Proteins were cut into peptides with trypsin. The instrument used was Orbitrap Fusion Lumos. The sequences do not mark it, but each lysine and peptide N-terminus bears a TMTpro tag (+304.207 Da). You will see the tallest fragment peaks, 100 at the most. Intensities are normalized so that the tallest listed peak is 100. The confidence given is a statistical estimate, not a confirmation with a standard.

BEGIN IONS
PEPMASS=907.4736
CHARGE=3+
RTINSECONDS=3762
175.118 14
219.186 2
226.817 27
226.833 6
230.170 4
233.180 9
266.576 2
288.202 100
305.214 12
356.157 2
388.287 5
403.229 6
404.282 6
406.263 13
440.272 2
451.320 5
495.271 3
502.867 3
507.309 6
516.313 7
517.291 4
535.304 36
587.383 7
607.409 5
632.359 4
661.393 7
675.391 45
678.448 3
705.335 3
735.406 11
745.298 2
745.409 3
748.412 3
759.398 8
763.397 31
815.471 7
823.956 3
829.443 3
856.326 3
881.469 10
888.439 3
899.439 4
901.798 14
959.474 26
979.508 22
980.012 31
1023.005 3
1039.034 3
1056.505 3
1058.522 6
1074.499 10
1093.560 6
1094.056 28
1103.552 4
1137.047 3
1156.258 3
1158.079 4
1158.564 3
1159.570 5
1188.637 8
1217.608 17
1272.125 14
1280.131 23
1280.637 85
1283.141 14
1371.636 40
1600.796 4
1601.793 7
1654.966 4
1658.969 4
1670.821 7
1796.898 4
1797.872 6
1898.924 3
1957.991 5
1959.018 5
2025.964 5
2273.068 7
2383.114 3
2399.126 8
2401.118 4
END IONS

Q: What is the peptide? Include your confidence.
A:
- TQ[Deamidated]PMPGKPAEDAENELDIR	0.99

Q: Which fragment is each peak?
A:
288.202	y2
675.391	b7++
1371.636	y12
535.304	b2
980.012	y15++ isotope
763.397	b4
1094.056	b15-H2O++
959.474	y8
979.508	y15++
175.118	y1
901.798	p-NH3+++
406.263	b1
305.214	tag ion
735.406	a4
1074.499	y9
881.469	b11++
759.398	y6
815.471	int(PMPGK)
587.383	int(PGK)
516.313	y4
507.309	a2
403.229	y3
1093.560	y17++
632.359	b3
1158.079	y18++
517.291	b2-H2O
888.439	y7
823.956	b10++

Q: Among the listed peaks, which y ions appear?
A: y1, y2, y3, y4, y6, y7, y8, y9, y12, y15, y17 and y18.

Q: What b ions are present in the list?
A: b1, b2, b3, b4, b7, b10 and b11.

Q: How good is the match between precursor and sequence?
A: The m/z calculates to 907.4734, so the error is +0.2 ppm.